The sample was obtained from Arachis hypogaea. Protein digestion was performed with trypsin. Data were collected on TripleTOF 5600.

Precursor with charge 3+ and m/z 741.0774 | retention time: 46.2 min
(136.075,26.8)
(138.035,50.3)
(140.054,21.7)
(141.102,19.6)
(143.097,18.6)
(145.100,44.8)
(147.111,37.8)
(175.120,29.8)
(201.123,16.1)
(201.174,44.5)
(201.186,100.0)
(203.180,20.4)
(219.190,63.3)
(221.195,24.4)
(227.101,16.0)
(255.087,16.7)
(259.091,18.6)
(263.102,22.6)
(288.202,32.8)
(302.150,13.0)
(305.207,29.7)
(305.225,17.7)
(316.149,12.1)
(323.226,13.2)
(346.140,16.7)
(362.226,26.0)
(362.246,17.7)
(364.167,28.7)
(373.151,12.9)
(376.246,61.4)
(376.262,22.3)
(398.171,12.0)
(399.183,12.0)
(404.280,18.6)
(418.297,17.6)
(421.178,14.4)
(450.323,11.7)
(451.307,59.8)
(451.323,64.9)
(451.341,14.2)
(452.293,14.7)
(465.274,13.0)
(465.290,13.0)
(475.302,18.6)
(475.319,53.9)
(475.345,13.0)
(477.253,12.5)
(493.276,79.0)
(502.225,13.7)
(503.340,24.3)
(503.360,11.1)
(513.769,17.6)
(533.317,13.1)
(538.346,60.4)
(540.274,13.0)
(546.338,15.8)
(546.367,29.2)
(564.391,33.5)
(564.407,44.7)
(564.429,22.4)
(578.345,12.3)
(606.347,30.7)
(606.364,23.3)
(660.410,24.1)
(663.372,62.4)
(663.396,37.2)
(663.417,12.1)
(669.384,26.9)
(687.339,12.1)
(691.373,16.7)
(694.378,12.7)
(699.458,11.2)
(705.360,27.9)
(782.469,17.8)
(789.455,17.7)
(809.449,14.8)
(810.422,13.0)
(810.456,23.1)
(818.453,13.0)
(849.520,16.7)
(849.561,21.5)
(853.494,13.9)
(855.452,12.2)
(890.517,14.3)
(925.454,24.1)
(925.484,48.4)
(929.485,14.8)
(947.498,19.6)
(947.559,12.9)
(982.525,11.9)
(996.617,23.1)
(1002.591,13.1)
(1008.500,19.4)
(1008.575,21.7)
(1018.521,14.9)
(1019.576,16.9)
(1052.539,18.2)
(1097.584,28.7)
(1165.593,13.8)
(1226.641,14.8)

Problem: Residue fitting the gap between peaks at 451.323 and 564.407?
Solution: The spacing comes out at 113.084. That corresponds to leucine or isoleucine (L/I), residue mass 113.084.

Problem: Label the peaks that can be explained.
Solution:
451.323,y1 +K[iTRAQ8plex]
564.407,y2 +L
996.617,y6
493.276,b2 +[iTRAQ8plex]-GM
606.364,b3 +L
810.456,b5 +GF
925.484,b6 +D

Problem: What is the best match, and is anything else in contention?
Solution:
* [iTRAQ8plex]-GMLGFDTAQFDGILK[iTRAQ8plex] - 0.99

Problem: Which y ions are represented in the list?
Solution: y1, y2 and y6.

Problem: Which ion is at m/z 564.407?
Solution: m/z 564.407 is y2: the last 2 residues (LK), charge 1+.